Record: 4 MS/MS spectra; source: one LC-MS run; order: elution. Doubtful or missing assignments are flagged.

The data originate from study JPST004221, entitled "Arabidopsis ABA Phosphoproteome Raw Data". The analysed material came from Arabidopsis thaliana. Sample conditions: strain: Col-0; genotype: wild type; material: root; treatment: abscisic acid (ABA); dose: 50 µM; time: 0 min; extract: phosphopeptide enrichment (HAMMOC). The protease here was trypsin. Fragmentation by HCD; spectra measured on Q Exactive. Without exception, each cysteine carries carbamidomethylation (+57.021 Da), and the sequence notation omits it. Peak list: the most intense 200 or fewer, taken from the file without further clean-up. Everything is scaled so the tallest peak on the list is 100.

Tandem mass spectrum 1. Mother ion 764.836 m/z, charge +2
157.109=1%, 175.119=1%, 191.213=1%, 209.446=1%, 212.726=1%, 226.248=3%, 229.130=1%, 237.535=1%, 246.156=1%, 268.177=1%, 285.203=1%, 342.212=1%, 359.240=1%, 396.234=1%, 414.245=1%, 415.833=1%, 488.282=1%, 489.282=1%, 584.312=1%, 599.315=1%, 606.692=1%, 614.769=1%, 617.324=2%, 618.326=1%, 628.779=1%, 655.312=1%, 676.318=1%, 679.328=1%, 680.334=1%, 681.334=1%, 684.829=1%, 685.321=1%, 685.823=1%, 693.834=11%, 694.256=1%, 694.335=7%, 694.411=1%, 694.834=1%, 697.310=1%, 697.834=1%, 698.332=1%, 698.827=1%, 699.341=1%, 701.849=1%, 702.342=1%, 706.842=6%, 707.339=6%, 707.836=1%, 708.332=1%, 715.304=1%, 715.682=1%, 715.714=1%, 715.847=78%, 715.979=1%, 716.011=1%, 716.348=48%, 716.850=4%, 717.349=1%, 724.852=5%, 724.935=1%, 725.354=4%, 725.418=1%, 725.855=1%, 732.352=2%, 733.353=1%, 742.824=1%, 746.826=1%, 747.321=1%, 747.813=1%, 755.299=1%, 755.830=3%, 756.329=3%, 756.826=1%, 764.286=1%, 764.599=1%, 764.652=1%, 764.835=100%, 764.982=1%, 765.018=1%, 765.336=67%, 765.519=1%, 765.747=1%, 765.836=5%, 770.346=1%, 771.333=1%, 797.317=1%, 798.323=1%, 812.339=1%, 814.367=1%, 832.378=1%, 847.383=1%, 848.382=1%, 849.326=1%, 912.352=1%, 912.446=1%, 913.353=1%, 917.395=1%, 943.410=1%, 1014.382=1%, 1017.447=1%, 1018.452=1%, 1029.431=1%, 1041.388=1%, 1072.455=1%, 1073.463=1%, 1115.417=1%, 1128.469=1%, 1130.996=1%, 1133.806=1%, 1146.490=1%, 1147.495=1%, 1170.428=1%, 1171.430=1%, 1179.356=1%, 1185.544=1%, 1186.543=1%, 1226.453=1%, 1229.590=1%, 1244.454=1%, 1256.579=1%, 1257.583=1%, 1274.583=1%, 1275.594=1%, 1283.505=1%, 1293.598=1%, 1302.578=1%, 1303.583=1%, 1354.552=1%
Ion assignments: y(1) at 175.119; y(2) at 246.156; y(3) at 359.240; y(4) at 488.282; y(5) at 617.324; y(6) at 732.352; y(7) at 847.383; y(8) at 1014.382; y(9) at 1115.417; b(2) at 285.203; b(3) at 414.245; b(6) at 797.317; b(7) at 912.352; b(8) at 1041.388; b(9) at 1170.428; b(10) at 1283.505; b(11) at 1354.552; y(1)-H2O at 157.109; y(2)-NH3 at 229.130; y(3)-NH3 at 342.212; y(5)-H2O at 599.315; y(9)-H3PO4 at 1017.447; y(10)-H3PO4 at 1146.490; y(10)-H2O at 1226.453; y(11)-H3PO4 at 1274.583; b(2)-NH3 at 268.177; b(3)-H2O at 396.234; b(5)-H3PO4 at 584.312; b(7)-H3PO4 at 814.367; b(8)-H3PO4 at 943.410; b(9)-H3PO4 at 1072.455; b(10)-H3PO4 at 1185.544; b(11)-H3PO4 at 1256.579; prec-H3PO4^2+ at 715.847; prec-H2O^2+ at 755.830; prec^2+ at 764.835; y(4) iso1 at 489.282; y(5) iso1 at 618.326; prec-H3PO4^2+ iso1 at 716.348; prec-H3PO4^2+ iso2 at 716.850; prec-H3PO4^2+ iso3 at 717.349; y(6) iso1 at 733.353; prec-H2O^2+ iso1 at 756.329; prec-H2O^2+ iso2 at 756.826; prec^2+ iso1 at 765.336; prec^2+ iso2 at 765.836; b(6) iso1 at 798.323; y(7) iso1 at 848.382; b(7) iso1 at 913.353; y(9)-H3PO4 iso1 at 1018.452; b(9)-H3PO4 iso1 at 1073.463; y(10)-H3PO4 iso1 at 1147.495; b(9) iso1 at 1171.430; b(10)-H3PO4 iso1 at 1186.543; b(11)-H3PO4 iso1 at 1257.583; y(11)-H3PO4 iso1 at 1275.594
Ranked matches:
  RKETS[+79.9663]DDEELAR, probability 75%
  RKET[+79.9663]SDDEELAR, probability 25%

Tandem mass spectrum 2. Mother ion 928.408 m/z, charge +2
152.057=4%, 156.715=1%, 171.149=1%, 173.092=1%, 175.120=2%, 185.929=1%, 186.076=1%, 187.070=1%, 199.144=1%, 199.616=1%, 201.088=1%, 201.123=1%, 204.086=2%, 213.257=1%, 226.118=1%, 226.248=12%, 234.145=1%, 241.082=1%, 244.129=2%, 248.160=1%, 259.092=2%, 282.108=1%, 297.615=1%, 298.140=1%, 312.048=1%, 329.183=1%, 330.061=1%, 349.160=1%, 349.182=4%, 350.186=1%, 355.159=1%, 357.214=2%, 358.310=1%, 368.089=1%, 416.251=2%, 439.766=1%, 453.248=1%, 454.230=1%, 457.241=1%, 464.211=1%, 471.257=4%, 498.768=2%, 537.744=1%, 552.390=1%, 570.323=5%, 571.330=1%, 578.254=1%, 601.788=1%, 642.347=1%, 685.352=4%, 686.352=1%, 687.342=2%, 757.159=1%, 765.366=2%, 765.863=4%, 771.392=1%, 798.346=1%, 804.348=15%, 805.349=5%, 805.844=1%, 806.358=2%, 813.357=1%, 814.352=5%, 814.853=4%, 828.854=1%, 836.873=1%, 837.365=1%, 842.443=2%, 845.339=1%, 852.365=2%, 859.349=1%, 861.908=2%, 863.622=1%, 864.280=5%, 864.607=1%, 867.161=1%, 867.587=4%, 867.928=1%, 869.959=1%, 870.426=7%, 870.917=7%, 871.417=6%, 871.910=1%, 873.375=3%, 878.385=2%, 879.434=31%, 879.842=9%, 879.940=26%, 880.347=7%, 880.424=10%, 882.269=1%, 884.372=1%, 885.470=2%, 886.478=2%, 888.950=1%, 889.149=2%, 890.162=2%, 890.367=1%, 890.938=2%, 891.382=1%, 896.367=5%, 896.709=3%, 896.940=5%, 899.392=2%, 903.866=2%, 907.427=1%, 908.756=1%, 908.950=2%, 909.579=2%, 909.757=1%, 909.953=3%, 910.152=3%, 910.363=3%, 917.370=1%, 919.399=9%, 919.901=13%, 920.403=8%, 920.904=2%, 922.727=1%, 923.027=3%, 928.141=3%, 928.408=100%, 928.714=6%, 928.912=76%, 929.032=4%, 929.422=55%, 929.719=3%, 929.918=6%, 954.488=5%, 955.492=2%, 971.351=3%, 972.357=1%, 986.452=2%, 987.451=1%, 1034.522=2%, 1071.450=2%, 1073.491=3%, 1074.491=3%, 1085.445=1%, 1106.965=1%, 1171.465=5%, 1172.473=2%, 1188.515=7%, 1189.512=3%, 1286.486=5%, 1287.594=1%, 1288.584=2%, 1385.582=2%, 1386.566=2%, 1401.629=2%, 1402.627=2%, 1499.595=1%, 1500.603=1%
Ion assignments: y(1) at 175.120; y(3) at 349.182; y(4) at 464.211; y(5) at 578.254; y(7) at 804.348; y(8) at 971.351; y(10) at 1171.465; y(11) at 1286.486; y(13) at 1499.595; y(14)^2+ at 814.352; b(3) at 357.214; b(4) at 471.257; b(5) at 570.323; b(6) at 685.352; b(8) at 885.470; y(8)-H3PO4 at 873.375; y(9)-H3PO4 at 986.452; y(10)-H3PO4 at 1073.491; y(11)-H3PO4 at 1188.515; y(12)-H3PO4 at 1287.594; y(13)-H3PO4 at 1401.629; y(14)-H3PO4^2+ at 765.366; b(4)-H2O at 453.248; b(4)-NH3 at 454.230; b(9)-H3PO4 at 954.488; a(2) at 201.123; prec-H2O^2+ at 919.399; prec-NH3^2+ at 919.901; prec^2+ at 928.408; internal DK at 244.129; internal DKNV at 457.241; y(3) iso1 at 350.186; b(5) iso1 at 571.330; b(6) iso1 at 686.352; y(14)-H3PO4^2+ iso1 at 765.863; y(7) iso1 at 805.349; y(7) iso2 at 806.358; y(14)^2+ iso1 at 814.853; b(8) iso1 at 886.478; prec-NH3^2+ iso1 at 920.403; prec-NH3^2+ iso2 at 920.904; prec^2+ iso1 at 928.912; b(9)-H3PO4 iso1 at 955.492; y(8) iso1 at 972.357; y(9)-H3PO4 iso1 at 987.451; y(10)-H3PO4 iso1 at 1074.491; y(10) iso1 at 1172.473; y(11)-H3PO4 iso1 at 1189.512; y(13)-H3PO4 iso1 at 1402.627; y(13) iso1 at 1500.603
Ranked matches:
  IDKNVDSLS[+79.9663]PENDSSR, probability 99%
Mods: phosphorylation on S9 | Molecular formula: C71H119N22O34P | Calculated monoisotopic mass: 1854.7997 Da | Explained intensity: 51% | Backbone bonds with an ion: 11 of 15 | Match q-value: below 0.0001

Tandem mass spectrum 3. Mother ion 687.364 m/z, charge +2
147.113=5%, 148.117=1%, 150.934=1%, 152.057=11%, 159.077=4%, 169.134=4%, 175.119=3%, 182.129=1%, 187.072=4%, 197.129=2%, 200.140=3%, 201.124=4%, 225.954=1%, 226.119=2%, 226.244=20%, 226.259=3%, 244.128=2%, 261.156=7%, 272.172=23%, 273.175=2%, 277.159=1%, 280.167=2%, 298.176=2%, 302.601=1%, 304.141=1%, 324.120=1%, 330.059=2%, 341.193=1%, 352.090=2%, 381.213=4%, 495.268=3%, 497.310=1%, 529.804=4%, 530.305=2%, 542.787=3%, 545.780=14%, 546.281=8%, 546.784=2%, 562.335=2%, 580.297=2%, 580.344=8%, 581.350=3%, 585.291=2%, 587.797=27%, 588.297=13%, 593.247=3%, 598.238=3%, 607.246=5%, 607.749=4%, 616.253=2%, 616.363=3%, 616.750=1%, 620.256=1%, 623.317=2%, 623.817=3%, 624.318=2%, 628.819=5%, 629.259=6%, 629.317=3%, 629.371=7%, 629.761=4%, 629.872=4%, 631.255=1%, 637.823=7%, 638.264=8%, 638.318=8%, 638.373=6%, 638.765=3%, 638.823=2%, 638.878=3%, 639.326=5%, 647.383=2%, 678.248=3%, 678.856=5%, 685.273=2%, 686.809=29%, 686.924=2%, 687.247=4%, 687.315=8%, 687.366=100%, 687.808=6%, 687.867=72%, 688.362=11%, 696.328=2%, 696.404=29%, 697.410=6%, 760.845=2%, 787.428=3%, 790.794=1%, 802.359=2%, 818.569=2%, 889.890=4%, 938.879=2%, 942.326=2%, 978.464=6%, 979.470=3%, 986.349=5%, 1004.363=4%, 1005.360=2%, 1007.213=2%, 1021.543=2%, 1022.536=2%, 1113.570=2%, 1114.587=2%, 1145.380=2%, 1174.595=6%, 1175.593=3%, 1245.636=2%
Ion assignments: y(1) at 147.113; y(2) at 261.156; y(6) at 696.404; y(8) at 978.464; y(10) at 1174.595; y(10)^2+ at 587.797; y(11) at 1245.636; y(11)^2+ at 623.317; b(2) at 200.140; b(5) at 497.310; b(10) at 1113.570; y(2)-NH3 at 244.128; b(2)-H2O at 182.129; b(3)-NH3 at 280.167; b(6)-H3PO4 at 580.344; prec-H3PO4^2+ at 638.373; prec-NH3^2+ at 678.856; prec^2+ at 687.366; internal PVT at 298.176; y(1) iso1 at 148.117; b(6)-H3PO4 iso1 at 581.350; y(10)^2+ iso1 at 588.297; y(11)^2+ iso1 at 623.817; y(11)^2+ iso2 at 624.318; prec-H3PO4^2+ iso1 at 638.878; prec^2+ iso1 at 687.867; y(6) iso1 at 697.410; y(8) iso1 at 979.470; y(10) iso1 at 1175.593
Ranked matches:
  KAPVTT[+79.9663]PPLQNK, probability 95%
Mods: phosphorylation on T6 | Molecular formula: C58H101N16O20P | Calculated monoisotopic mass: 1372.7116 Da | Explained intensity: 49% | Backbone bonds with an ion: 7 of 11 | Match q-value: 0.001

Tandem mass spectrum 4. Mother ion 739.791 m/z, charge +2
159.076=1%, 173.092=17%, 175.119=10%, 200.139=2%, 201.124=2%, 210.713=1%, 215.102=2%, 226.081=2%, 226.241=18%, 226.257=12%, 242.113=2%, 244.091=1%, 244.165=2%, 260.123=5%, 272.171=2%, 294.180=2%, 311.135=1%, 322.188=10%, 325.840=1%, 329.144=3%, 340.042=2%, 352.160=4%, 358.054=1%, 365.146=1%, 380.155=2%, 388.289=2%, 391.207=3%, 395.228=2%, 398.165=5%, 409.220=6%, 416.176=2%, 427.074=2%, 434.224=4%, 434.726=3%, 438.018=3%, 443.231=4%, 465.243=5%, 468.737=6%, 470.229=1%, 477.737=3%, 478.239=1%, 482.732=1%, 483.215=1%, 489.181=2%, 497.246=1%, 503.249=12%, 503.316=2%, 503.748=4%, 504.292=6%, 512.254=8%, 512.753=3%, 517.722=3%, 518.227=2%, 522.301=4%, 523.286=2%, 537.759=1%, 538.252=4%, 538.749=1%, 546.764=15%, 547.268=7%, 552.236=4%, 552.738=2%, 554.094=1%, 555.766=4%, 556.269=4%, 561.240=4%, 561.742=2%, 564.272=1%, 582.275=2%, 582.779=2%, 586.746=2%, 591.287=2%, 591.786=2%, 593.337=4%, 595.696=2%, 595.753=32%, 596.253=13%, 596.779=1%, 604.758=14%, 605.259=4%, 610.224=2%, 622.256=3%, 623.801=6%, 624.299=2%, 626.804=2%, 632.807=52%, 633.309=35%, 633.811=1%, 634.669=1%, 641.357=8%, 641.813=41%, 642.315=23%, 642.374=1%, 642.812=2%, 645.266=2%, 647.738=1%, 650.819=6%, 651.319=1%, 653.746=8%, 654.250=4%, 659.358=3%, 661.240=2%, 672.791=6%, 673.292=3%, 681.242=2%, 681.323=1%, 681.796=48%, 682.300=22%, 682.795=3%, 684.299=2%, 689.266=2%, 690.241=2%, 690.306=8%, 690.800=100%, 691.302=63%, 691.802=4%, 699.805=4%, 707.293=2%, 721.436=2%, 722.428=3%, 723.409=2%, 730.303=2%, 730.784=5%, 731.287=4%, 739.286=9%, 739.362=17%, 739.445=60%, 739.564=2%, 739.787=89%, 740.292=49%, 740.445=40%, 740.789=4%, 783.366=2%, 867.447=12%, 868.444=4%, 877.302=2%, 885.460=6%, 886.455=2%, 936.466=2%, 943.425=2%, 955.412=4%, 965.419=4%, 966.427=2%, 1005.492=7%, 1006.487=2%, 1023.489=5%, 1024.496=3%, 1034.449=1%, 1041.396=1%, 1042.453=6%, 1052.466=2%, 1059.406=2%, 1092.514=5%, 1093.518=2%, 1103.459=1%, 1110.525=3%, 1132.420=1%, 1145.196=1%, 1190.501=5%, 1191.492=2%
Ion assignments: y(1) at 175.119; y(2) at 322.188; y(3) at 489.181; y(7) at 965.419; y(7)^2+ at 483.215; y(8) at 1132.420; y(9)^2+ at 610.224; y(10)^2+ at 653.746; y(11)^2+ at 689.266; b(2) at 173.092; b(3) at 260.123; b(8) at 877.302; y(3)-H3PO4 at 391.207; y(4)-H3PO4 at 504.292; y(5)-H3PO4 at 641.357; y(7)-H3PO4 at 867.447; y(7)-H3PO4^2+ at 434.224; y(8)-H3PO4 at 1034.449; y(8)-H3PO4^2+ at 517.722; y(9)-H3PO4^2+ at 561.240; y(10)-H3PO4^2+ at 604.758; b(3)-H2O at 242.113; b(4)-H2O at 329.144; b(5)-H3PO4 at 416.176; b(10)-H3PO4 at 1059.406; prec-H3PO4^2+ at 690.800; prec-H2O^2+ at 730.784; prec^2+ at 739.787; y(7)-H3PO4^2+ iso1 at 434.726; y(8)-H3PO4^2+ iso1 at 518.227; y(9)-H3PO4^2+ iso1 at 561.742; y(10)-H3PO4^2+ iso1 at 605.259; y(10)^2+ iso1 at 654.250; prec-H3PO4^2+ iso1 at 691.302; prec-H3PO4^2+ iso2 at 691.802; prec-H2O^2+ iso1 at 731.287; prec^2+ iso1 at 740.292; prec^2+ iso2 at 740.789; y(7)-H3PO4 iso1 at 868.444; y(7) iso1 at 966.427
Ranked matches:
  TASSS[+79.9663]PEHLS[+79.9663]FR, probability 50%
  TASS[+79.9663]SPEHLS[+79.9663]FR, probability 45%